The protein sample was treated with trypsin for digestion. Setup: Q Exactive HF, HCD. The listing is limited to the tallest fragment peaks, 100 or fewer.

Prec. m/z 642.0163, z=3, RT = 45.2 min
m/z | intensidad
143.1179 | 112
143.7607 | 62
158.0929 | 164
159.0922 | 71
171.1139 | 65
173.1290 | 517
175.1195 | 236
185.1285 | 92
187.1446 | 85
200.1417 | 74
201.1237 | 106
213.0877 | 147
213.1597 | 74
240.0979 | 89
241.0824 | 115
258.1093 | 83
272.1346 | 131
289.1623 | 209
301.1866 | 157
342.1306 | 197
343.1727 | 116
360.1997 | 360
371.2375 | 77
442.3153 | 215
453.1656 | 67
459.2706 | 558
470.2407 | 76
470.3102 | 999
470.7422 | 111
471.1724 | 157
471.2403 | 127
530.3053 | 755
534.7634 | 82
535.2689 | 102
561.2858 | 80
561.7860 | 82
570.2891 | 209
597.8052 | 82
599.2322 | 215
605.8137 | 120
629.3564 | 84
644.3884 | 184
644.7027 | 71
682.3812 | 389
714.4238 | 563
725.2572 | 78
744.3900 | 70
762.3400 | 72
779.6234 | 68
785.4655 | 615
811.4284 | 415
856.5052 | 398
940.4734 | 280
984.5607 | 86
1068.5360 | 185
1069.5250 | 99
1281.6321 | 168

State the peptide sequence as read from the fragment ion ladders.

For the precursor at m/z 642.0163 in charge state 3+, the neutral mass is 1923.027 Da.

y ladder as read from the C-terminus, with water plus a proton (19.018) as the base:
y1 175.1195: +156.1017 = R
y ion 289.1623: +114.0428 = a gap consistent with N, or G + G
y ion 360.1997: +71.0374 = A
y ion 459.2706: +99.0709 = V
y ion 530.3053: +71.0347 = A
y ion 714.4238: +184.1185 = a gap that could be A + L/I
y ion 785.4655: +71.0417 = A
y ion 856.5052: +71.0397 = A
y ion 984.5607: +128.0555 = Q
Mass difference, last y ion to MH+: 939.47 = residues left unassigned

b ladder from the N-terminus, baseline proton = 1.007:
b ion 371.2375: +370.2302 = residues left unassigned
b ion 470.3102: +99.0727 = V
b ion 682.3812: +212.0710 = a gap that could be D + P
b ion 811.4284: +129.0472 = E
b ion 940.4734: +129.0450 = E
b ion 1068.5360: +128.0626 = Q
b ion 1281.6321: +213.0961 = a gap that could be N + V

Given the precursor mass, the b ion at 1281.6321 and the y ion at 714.4238 break bonds that are 71.01 apart: A
Given the precursor mass, the b ion at 1281.6321 and the y ion at 530.3053 break bonds that are 113.10 apart: L/I

Reading, N- to C-terminus: <gap 370.2302>V<gap 212.0710>EEQAAALAVA<gap 114.0428>R (unresolved stretches are given as masses). Mass does not tell L from I, so L stands for either.

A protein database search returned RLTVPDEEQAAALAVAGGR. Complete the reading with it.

370.2302 Da is RLT, whose residues add up to 370.233.
212.0710 Da is PD, whose residues add up to 212.080.
114.0428 Da is GG, whose residues add up to 114.043.
Peptide mass: 1923.017 Da (calculated).

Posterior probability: 99%
Fragment annotation: 470.3102 b4+ | 530.3053 y6+ | 785.4655 y9+ | 714.4238 y8+ | 459.2706 y5+ | 173.1290 int. TV-CO | 811.4284 b7+ | 856.5052 y10+ | 682.3812 b6+ | 360.1997 y4+ | 940.4734 b8+ | 175.1195 y1+ | 442.3153 a4+ | 599.2322 int. PDEEQ | 570.2891 b10++ | 289.1623 y3+ | 342.1306 int. PDE | 1068.5360 b9+ | 1281.6321 b12+ | 158.0929 y1-NH3+ | 471.1724 int. PDEE | 213.0877 int. PD | 272.1346 y3-NH3+ | 471.2403 b8++ M+1 | 605.8137 b11++ | 343.1727 y4-NH3+ | 143.1179 int. AV-CO | 470.7422 b8++ | 201.1237 int. TV | 535.2689 b9++ M+1 | 185.1285 int. AL | 240.0979 int. EQ-H2O | 984.5607 y11+ | 258.1093 int. EQ | 534.7634 b9++ | 561.7860 b10-H2O++ M+1 | 561.2858 b10-H2O++ | 371.2375 b3+ | 171.1139 int. AV